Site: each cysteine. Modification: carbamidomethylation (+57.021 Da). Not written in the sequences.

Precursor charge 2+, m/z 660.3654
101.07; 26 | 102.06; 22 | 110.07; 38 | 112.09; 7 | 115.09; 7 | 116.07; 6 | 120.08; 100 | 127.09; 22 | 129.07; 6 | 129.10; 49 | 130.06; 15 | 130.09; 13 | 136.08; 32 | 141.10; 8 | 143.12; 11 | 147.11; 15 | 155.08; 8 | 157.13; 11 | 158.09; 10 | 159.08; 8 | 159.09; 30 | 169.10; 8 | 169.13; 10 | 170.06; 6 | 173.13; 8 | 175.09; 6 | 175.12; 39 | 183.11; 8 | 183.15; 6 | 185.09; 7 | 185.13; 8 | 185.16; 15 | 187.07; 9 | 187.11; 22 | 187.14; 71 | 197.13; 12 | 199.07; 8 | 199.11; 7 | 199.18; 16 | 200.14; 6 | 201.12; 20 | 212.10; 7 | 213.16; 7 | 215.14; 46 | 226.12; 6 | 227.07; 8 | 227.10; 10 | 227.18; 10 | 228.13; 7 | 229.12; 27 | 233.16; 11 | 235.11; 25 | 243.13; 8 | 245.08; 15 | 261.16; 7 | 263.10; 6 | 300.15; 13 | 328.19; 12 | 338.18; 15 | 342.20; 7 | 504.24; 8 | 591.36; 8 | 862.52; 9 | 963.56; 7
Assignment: TLIIDLFNQDK, 90%
Modified residues: none
Mass error: +2.3 ppm
Share of listed intensity explained: 34%
Cleavages seen: 3 of 10
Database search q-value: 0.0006
Stretches of unproven order: T1-L2, I3-F7, N8-D10
Peak annotations:
- 120.08: imm F
- 187.14: a2
- 129.10: y1-H2O
- 215.14: b2
- 101.07: imm Q
- 147.11: y1
- 130.09: y1-NH3
- 197.13: b2-H2O
- 504.24: y4
- 342.20: internal-IID

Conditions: Protein digestion was performed with trypsin. Tandem mass spectra were obtained by HCD.